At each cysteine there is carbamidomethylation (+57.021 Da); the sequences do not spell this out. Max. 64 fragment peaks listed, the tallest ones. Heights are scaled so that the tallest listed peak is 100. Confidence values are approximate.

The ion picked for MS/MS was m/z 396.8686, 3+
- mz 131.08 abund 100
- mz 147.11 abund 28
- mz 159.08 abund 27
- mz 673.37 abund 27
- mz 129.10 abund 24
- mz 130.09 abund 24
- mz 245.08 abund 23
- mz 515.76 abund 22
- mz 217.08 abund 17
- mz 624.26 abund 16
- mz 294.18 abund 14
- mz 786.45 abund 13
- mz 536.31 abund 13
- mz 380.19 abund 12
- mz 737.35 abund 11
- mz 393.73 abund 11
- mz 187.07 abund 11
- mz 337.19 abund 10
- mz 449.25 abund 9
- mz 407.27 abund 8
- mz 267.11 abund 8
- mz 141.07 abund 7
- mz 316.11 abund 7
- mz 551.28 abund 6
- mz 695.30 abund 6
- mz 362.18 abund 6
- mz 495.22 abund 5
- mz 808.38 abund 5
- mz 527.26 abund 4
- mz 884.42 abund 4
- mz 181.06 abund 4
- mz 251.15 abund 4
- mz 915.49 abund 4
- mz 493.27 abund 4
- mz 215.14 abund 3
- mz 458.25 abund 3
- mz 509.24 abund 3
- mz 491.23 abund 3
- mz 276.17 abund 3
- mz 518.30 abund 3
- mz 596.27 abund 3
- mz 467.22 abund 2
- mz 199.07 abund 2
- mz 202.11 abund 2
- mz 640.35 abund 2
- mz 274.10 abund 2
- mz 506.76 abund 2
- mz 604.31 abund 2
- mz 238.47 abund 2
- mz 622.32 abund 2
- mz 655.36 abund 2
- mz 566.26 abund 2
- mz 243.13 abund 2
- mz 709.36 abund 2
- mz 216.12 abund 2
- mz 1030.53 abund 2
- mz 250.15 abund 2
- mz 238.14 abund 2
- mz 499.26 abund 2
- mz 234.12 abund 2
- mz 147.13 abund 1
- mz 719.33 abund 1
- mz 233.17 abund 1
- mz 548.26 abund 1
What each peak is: 131.08 (a2), 147.11 (y1), 159.08 (b2), 673.37 (y5), 129.10 (y1-H2O), 130.09 (y1-NH3), 245.08 (internal DE), 515.76 (y8++), 217.08 (internal DE-CO), 294.18 (y2), 786.45 (y6), 536.31 (y4), 380.19 (internal ELH), 393.73 (y6++), 187.07 (internal AD), 337.19 (y5++), 449.25 (y7-H2O++), 407.27 (y3), 267.11 (internal HE), 141.07 (b2-H2O), 316.11 (internal ADE), 551.28 (y9++), 362.18 (internal ELH-H2O), 495.22 (internal DELH), 527.26 (internal HELF), 251.15 (internal LH), 915.49 (y7), 493.27 (internal LHEL), 215.14 (internal EL-CO), 458.25 (y7++), 509.24 (internal ELHE), 276.17 (y2-H2O), 518.30 (y4-H2O), 274.10 (b3), 506.76 (y8-H2O++), 655.36 (y5-H2O), 243.13 (internal EL)
Shortlist:
  SADELHELFK [99%]
Modified residues: none | Calculated monoisotopic mass: 1187.5823 Da | Mass error: +1.4 ppm | Cleavages seen: 9 of 9 | Species: Ramazzottius varieornatus | Stretches of unproven order: none

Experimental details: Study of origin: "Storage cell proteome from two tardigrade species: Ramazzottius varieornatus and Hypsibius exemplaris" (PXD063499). Organisms in this study: Ramazzottius varieornatus and Hypsibius exemplaris. Conditions of this sample: material: storage cells; treatment: starved 48 h. Proteins were subjected to digestion with trypsin. Spectra were recorded on Orbitrap Exploris 480 using HCD fragmentation.